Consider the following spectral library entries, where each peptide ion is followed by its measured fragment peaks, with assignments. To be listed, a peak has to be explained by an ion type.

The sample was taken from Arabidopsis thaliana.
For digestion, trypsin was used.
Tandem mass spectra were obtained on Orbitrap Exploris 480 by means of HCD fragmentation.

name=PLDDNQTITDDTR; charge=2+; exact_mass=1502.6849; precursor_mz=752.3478
"Peak","Ion m/z","RA (%)","label"
"1","158.093","2","y1-17"
"2","175.119","9","y1"
"3","183.150","76","a2"
"4","211.145","24","b2"
"5","229.119","2","int(LD)"
"6","230.078","2","int(DN)"
"7","243.109","2","int(NQ)"
"8","259.141","4","y2-17"
"9","276.167","100","y2"
"10","326.172","25","b3"
"11","344.146","3","int(LDD)"
"12","345.106","3","int(DDN)"
"13","358.138","2","int(DNQ)"
"14","391.194","20","y3"
"15","441.199","25","b4"
"16","458.189","2","int(LDDN)"
"17","473.164","2","int(DDNQ)"
"18","489.196","2","y4-17"
"19","506.221","8","y4"
"20","527.248","2","a5"
"21","537.232","2","b5-18"
"22","538.215","8","b5-17"
"23","555.243","10","b5"
"24","589.258","2","y5-18"
"25","590.244","2","y5-17"
"26","607.270","44","y5"
"27","638.278","2","y11-18^2+"
"28","655.307","2","a6"
"29","665.292","2","b6-18"
"30","666.277","7","b6-17"
"31","683.302","9","b6"
"32","720.354","32","y6"
"33","743.346","6","p-18^2+"
"34","743.841","11","p-17^2+"
"35","766.339","6","b7-18"
"36","767.325","5","b7-17"
"37","784.350","3","b7"
"38","803.395","4","y7-18"
"39","821.402","58","y7"
"40","879.429","2","b8-18"
"41","897.433","2","b8"
"42","931.450","4","y8-18"
"43","932.438","11","y8-17"
"44","949.461","23","y8"
"45","1045.499","2","y9-18"
"46","1046.480","6","y9-17"
"47","1063.504","35","y9"
"48","1113.508","1","b10"
"49","1160.520","2","y10-18"
"50","1161.505","4","y10-17"
"51","1178.532","24","y10"
"52","1210.517","2","b11-18"
"53","1211.517","2","b11-17"
"54","1228.536","4","b11"
"55","1275.549","6","y11-18"
"56","1276.537","11","y11-17"
"57","1293.559","77","y11"
"58","1388.638","2","y12-18"
"59","1389.619","4","y12-17"
"60","1406.642","27","y12"
$$$$
Conf.: 0.99

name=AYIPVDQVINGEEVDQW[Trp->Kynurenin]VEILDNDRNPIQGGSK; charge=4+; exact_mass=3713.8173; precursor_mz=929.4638
"Peak","Ion m/z","RA (%)","label"
"1","129.103","9","y1-18"
"2","136.076","20","immonium Y"
"3","147.114","7","y1"
"4","169.134","14","int(PV-28)"
"5","187.072","9","int(GE)"
"6","197.129","8","int(PV)"
"7","207.113","78","a2"
"8","235.108","100","b2"
"9","244.094","18","int(DQ)"
"10","291.166","6","y3"
"11","301.114","13","int(NGE)"
"12","312.156","20","int(PVD)"
"13","343.163","15","int(VDQ)"
"14","348.190","34","b3"
"15","430.158","10","int(NGEE)"
"16","440.215","28","int(PVDQ)"
"17","456.247","9","int(DQVI)"
"18","476.248","17","y5"
"19","533.239","9","int(VDQW[Trp->Kynurenin])"
"20","539.285","38","int(PVDQV)"
"21","593.305","16","y11^2+"
"22","652.366","34","int(PVDQVI)"
"23","686.382","8","y7"
"24","707.361","18","y13^2+"
"25","763.905","19","y14^2+"
"26","828.424","53","y15^2+"
"27","877.961","37","y16^2+"
"28","886.471","12","b8"
"29","956.532","15","y9"
"30","972.995","26","y17^2+"
"31","1028.510","21","y18-17^2+"
"32","1037.030","25","y18^2+"
"33","1085.531","8","y19-18^2+"
"34","1094.539","56","y19^2+"
"35","1144.071","26","y20^2+"
"36","1144.572","45","y20^2+ isotope"
"37","1170.618","8","b11"
"38","1185.602","20","y11"
"39","1208.594","18","y21^2+"
"40","1300.627","14","y12"
"41","1301.630","28","y23^2+"
"42","1358.648","35","y24^2+"
"43","1413.714","14","y13"
"44","1415.197","20","y25^2+"
"45","1527.781","7","b14"
"46","1655.837","10","y15"
$$$$
Conf.: 0.90

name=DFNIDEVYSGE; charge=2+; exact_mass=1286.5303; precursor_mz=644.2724
"Peak","Ion m/z","RA (%)","label"
"1","120.081","18","immonium F"
"2","130.050","25","y1-18"
"3","136.076","60","immonium Y"
"4","145.061","22","int(SG)"
"5","148.061","100","y1"
"6","187.072","21","y2-18"
"7","200.140","7","int(NI-28)"
"8","205.083","82","y2"
"9","223.109","9","int(YS-28)"
"10","228.134","7","int(NI)"
"11","229.119","9","int(ID)"
"12","233.093","7","int(YS-18)"
"13","235.108","58","a2"
"14","245.077","21","int(DE)"
"15","251.103","17","int(YS)"
"16","262.119","9","int(FN)"
"17","263.104","20","b2"
"18","263.140","8","int(VY)"
"19","274.104","8","y3-18"
"20","292.114","32","y3"
"21","326.135","8","int(DEV-18)"
"22","343.162","8","int(NID)"
"23","344.147","13","int(DEV)"
"24","377.146","38","b3"
"25","437.169","11","y4-18"
"26","455.179","18","y4"
"27","457.230","7","int(IDEV)"
"28","490.232","14","b4"
"29","554.249","5","y5"
"30","605.260","6","b5"
"31","717.276","7","b6-17"
"32","734.297","11","b6"
"33","833.374","8","b7"
"34","996.432","5","b8"
$$$$
Conf.: 0.99